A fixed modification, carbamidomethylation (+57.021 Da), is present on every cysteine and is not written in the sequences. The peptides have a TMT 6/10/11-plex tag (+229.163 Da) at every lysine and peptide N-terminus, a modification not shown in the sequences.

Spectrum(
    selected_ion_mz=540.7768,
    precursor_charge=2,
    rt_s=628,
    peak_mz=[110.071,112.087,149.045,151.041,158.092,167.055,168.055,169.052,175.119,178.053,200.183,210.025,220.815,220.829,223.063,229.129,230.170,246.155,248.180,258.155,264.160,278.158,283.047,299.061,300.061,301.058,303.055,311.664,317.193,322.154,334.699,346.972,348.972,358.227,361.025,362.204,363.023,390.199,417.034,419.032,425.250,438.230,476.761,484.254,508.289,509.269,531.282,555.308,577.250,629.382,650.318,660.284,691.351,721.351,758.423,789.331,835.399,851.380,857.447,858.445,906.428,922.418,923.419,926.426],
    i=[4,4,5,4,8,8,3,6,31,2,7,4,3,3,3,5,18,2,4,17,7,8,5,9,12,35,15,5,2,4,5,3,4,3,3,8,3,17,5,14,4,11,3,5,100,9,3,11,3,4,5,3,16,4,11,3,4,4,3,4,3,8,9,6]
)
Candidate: CPYANAR (high)
Precursor mass error: +0.5 ppm
Bond coverage: 5 of 6
Source protein: ABC transporter ATP-binding protein (DQK91_19535, A0A6P1ZB28)
Location: 306-312
Species: Oceanidesulfovibrio marinus
Annotation: y1 (175.119) | y2 (246.155) | y6 (691.351) | b1 (390.199) | b3 (650.318) | b4 (721.351) | b5 (835.399) | b6 (906.428) | y1-17 (158.092) | y2-17 (229.129) | a1 (362.204) | imm. R-17 (112.087) | cleaved tag (230.170)

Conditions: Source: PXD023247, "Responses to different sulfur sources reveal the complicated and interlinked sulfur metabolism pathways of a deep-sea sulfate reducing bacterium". Biological source: Oceanidesulfovibrio marinus. Sample conditions: run type: fraction series; strain: CS1; material: cells. Protease used: trypsin. Fragmentation: HCD; instrument: Q Exactive Plus.